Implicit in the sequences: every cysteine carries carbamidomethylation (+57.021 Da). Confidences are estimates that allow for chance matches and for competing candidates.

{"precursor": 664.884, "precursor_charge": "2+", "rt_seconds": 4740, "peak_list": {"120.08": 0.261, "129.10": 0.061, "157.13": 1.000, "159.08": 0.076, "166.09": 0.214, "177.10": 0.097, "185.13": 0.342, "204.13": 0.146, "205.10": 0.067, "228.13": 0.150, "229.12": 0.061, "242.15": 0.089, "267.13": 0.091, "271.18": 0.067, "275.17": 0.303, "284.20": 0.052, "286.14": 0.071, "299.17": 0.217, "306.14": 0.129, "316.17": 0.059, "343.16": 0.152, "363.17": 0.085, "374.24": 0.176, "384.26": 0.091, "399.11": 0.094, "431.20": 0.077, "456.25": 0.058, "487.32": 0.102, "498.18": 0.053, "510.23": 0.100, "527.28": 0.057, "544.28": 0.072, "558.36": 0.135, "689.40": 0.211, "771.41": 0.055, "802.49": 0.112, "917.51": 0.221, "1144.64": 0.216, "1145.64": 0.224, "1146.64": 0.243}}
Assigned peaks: y2 at 204.13; y3 at 275.17; y4 at 374.24; y5 at 487.32; y6 at 558.36; y7 at 689.40; y8 at 802.49; y9 at 917.51; y12 at 1144.64; b2 at 185.13; b3 at 242.15; b4 at 299.17; b6 at 527.28; b8 at 771.41; y1-18 at 129.10; a2 at 157.13; a4 at 271.18; internal LGG at 228.13; internal LD at 229.12; internal ALV at 284.20; internal GLD at 286.14; internal IMA at 316.17; internal GGLD at 343.16; internal DIMA at 431.20; y12 13C at 1145.64; y12 13C2 at 1146.64
Best match: ALGGLDIMALVAGK - 0.99
PTMs: none
Theoretical neutral mass: 1327.7534 Da
Share of listed intensity explained: 76%
Bonds covered: 11 of 13
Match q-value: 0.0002
Protein: Uncharacterized oxidoreductase YghA (yghA, P0AG85)
Taxon: Escherichia coli
Measured neutral mass: 1327.753 Da

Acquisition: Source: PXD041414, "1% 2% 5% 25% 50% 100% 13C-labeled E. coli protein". The sample material stems from Escherichia coli. The proteins were cleaved with trypsin. For these measurements the instrument was Orbitrap Fusion and fragmentation was done by HCD.